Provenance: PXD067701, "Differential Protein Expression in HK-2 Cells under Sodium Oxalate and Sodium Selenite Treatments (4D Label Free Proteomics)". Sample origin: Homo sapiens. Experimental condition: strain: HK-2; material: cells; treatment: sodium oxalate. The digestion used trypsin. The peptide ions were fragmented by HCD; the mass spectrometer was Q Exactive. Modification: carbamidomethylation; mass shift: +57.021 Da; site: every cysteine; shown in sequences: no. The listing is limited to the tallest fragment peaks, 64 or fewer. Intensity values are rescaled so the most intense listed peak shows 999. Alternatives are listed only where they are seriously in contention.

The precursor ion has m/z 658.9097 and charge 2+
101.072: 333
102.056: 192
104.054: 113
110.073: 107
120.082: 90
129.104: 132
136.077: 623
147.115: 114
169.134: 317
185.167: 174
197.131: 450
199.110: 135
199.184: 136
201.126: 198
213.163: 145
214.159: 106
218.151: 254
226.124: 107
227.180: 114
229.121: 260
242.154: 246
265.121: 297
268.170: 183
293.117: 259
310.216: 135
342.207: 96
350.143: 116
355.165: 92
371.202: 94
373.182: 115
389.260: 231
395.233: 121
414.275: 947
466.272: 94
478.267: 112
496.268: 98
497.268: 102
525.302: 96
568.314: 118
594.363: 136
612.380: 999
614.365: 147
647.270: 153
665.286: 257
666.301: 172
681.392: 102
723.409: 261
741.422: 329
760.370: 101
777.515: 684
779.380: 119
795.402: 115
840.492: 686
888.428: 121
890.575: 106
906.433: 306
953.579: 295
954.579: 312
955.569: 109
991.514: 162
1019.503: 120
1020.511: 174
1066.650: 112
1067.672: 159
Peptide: ETPVLPPVLVPR [45%]; alternatively TSRIAGLAVSLTK [10%]
Neutral mass: 1315.805 Da
Ion assignments for the first candidate:
389.260	y7^2+
890.575	y8
102.056	a1